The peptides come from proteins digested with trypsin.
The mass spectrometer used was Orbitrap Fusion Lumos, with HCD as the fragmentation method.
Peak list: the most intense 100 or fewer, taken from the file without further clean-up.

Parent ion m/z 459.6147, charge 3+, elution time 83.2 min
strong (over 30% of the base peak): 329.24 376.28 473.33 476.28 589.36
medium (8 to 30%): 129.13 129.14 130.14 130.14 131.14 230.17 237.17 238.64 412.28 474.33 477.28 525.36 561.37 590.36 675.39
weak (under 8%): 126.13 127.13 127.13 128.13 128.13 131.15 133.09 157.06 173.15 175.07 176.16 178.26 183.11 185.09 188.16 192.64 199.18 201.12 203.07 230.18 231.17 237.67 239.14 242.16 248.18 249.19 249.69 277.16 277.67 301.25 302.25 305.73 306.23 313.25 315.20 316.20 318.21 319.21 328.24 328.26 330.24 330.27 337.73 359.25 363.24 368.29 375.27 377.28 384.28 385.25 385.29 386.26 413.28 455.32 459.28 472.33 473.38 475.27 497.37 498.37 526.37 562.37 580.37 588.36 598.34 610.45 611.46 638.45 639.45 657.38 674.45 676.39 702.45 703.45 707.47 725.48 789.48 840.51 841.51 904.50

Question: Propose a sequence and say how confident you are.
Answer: [+229.1629]-VM[+15.9949]LISDPK[+229.1629]
Match probability: 99%
Alternative assignments: none

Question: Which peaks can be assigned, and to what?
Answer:
y1+: 376.28
y2+: 473.33
y2++: 237.17
y3+: 588.36
y4+: 675.39
b1+: 329.24
b2+: 476.28
b3+: 589.36
b4+: 702.45
b5+: 789.48
b6+: 904.50
y1-NH3+: 359.25
y2-H2O+: 455.32
y4-H2O+: 657.38
b2-CH4SO+: 412.28
b3-CH4SO+: 525.36
b4-CH4SO+: 638.45
b5-CH4SO+: 725.48
b6-CH4SO+: 840.51
a1+: 301.25
a3+: 561.37
a4+: 674.45
internal SD-CO: 175.07
internal IS-H2O: 183.11
internal IS: 201.12
internal SD: 203.07
cleaved tag: 230.17
reporter ion: 126.13
reporter ion: 127.13
reporter ion: 127.13
reporter ion: 128.13
reporter ion: 128.13
reporter ion: 129.13
reporter ion: 129.14
reporter ion: 130.14
reporter ion: 130.14
reporter ion: 131.14
reporter ion: 131.15
cleaved tag iso1: 231.17
y2++ iso1: 237.67
a1+ iso1: 302.25
b1+ iso1: 330.24
y1+ iso1: 377.28
b2-CH4SO+ iso1: 413.28
y2+ iso1: 474.33
b2+ iso1: 477.28
b3-CH4SO+ iso1: 526.37
a3+ iso1: 562.37
b3+ iso1: 590.36
b4-CH4SO+ iso1: 639.45
y4+ iso1: 676.39
b4+ iso1: 703.45
b6-CH4SO+ iso1: 841.51

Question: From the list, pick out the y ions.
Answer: y1, y2, y3 and y4.

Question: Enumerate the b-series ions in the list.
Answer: b1, b2, b3, b4, b5 and b6.

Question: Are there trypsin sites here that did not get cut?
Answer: Zero missed sites.

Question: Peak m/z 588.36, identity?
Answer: The peak at m/z 588.36 belongs to y3+, i.e. the last 3 residues (DPK), charge 1+.